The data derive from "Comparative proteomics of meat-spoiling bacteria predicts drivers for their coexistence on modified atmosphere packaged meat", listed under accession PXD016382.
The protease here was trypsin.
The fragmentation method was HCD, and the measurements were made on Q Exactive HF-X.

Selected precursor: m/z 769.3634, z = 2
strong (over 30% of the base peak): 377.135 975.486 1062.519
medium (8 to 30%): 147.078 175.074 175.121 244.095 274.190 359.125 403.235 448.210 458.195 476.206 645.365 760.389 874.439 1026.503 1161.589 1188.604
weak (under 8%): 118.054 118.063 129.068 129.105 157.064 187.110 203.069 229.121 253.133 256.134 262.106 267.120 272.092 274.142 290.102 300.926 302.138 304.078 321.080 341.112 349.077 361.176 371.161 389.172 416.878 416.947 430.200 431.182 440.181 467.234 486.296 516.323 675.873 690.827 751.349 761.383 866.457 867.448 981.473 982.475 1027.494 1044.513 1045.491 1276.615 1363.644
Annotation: a2 = 147.078, b2-H2O = 157.064, b2 = 175.074, y1 = 175.121, internal VS = 187.110, internal SD = 203.069, internal EV = 229.121, b3-H2O = 244.095, b3 = 262.106, internal SSD-H2O = 272.092, y2 = 274.190, internal SSD = 290.102, internal SDV = 302.138, b4-H2O = 359.125, b4 = 377.135, internal SSDV = 389.172, y3 = 403.235, a5 = 448.210, b5-H2O = 458.195, b5 = 476.206, y4 = 516.323, y5 = 645.365, y6 = 760.389, y7 = 874.439, y8 = 975.486, y9-H2O = 1044.513, y9-NH3 = 1045.491, y9 = 1062.519, y10 = 1161.589, y11 = 1276.615, y12 = 1363.644
Potential peptides:
#1 SSSDVSTNDELEVR - 99%
PTMs: none
Elemental formula: C60H100N18O29
Theoretical neutral mass: 1536.6904 Da
Error: +14.2 ppm
Intensity explained: 77%
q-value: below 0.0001
Protein match: RQC P-site tRNA stabilizing factor (rqcP, A0AB35G1E0)
Residues: 37-50